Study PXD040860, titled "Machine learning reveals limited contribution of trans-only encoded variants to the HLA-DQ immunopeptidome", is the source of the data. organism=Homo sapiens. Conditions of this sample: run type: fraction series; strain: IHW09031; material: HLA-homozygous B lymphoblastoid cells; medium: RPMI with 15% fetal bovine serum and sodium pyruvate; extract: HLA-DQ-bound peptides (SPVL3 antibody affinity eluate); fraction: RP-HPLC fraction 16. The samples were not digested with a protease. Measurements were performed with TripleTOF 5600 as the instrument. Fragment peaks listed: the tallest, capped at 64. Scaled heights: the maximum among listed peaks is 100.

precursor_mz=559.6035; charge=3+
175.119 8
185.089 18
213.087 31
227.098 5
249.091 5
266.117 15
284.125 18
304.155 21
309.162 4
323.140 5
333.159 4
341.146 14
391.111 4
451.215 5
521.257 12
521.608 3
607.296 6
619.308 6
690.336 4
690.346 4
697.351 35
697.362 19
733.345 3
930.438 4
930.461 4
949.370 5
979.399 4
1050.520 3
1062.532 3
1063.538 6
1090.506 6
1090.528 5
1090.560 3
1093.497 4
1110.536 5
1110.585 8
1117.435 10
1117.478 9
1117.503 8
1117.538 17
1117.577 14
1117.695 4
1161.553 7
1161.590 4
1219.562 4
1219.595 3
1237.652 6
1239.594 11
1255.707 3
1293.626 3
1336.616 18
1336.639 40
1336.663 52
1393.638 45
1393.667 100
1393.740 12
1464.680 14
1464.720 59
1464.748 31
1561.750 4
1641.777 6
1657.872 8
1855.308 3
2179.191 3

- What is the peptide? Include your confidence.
  DPAGPEYTRASVEER
Conf.: 99%

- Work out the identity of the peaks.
  175.119 y1 | 304.155 y2 | 619.308 y5 | 690.346 y6 | 1110.536 y9 | 1239.594 y10 | 1336.639 y11 | 1393.667 y12 | 697.351 y12(2+) | 1464.720 y13 | 1561.750 y14 | 521.257 y14(3+) | 213.087 b2 | 284.125 b3 | 341.146 b4 | 930.461 y8-17 | 1093.497 y9-17 | 266.117 b3-18 | 323.140 b4-18 | 185.089 a2 | 227.098 int(PE)